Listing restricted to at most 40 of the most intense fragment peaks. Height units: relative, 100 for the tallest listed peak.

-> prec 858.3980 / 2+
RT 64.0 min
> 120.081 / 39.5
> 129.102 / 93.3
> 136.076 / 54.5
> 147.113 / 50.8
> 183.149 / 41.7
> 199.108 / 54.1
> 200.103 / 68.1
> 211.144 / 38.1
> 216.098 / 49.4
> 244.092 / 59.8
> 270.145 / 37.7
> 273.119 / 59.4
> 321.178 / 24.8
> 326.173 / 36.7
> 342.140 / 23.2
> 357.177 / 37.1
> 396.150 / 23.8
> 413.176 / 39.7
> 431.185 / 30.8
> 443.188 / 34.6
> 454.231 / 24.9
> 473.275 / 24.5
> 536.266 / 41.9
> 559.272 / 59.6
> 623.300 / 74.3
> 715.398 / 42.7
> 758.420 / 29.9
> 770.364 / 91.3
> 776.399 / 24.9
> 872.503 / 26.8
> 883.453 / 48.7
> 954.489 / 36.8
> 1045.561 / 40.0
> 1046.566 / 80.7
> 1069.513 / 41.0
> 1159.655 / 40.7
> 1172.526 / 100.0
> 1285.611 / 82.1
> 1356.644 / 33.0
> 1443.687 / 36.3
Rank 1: SGQSALCDALFSSQSSK
Confidence: 0.99
Modified residues: none; Precursor error: -1.0 ppm; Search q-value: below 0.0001; Protein's organism: Mus musculus; Neutral mass: 1714.781 Da; Stretches of unproven order: S1-Q3, S13-Q14
Matched peaks: 1172.526 = y11 | 129.102 = y1-H2O | 770.364 = y7 | 1285.611 = y12 | 623.300 = y6 | 273.119 = b3 | 147.113 = y1 | 216.098 = int(QS) | 883.453 = y8 | 536.266 = y5 | 1069.513 = y10 | 413.176 = b5-H2O | 120.081 = immonium F | 954.489 = y9 | 1443.687 = y14 | 1356.644 = y13 | 431.185 = b5 | 321.178 = y3 | 342.140 = b4-H2O

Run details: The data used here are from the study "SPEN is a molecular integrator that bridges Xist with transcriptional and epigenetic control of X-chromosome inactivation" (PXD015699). The biological source of the sample is Mus musculus. Experimental condition: material: nuclear extract; extract: GFP-trap immunoprecipitate. Proteolysis was carried out with trypsin. Spectra were recorded on Q Exactive HF-X using HCD fragmentation.